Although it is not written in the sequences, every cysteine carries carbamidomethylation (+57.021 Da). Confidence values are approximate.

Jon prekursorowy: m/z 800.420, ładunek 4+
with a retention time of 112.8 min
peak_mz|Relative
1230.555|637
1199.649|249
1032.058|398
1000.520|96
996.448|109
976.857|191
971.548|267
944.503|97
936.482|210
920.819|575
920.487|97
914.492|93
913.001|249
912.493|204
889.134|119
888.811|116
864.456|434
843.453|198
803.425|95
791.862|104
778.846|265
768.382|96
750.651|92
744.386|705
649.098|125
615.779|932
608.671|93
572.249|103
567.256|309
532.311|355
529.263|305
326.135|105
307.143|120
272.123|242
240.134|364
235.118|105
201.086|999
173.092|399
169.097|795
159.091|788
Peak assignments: 201.086 is b2+; 169.097 is AP internal; 744.386 is y8+; 864.456 is y27+++; 173.092 is a2+; 1032.058 is y22++; 240.134 is APA internal; 532.311 is y6+; 529.263 is PSESK internal; 971.548 is y10+; 913.001 is y19++ isotope; 1199.649 is y12+; 272.123 is b3+; 936.482 is b21++; 912.493 is y19++; 843.453 is y9+; 920.487 is y29+++; 608.671 is y19+++
Candidate: AEAPAPAPSESKPAAPAAASVQDIKVPDIGSAGK
Match confidence: good
Mods: none | Calculated mass: 3197.6568 Da | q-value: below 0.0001 | Organism: Pseudomonas aeruginosa | Measured neutral mass: 3197.651 Da | Residues the ladder does not order: A1-E2, P4-A5, P6-A7, P8-K12, P13-A15, P16-V21, D23-I24, P27-D28, I29-K34

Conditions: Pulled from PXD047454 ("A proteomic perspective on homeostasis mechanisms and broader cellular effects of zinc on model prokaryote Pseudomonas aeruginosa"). Sampled organism(s): Pseudomonas aeruginosa PAO1. Conditions of this sample: material: cells; medium: M9 minimal medium; time: 16 h (mid-log phase). Proteolysis was carried out with trypsin. Source instrument: Q Exactive.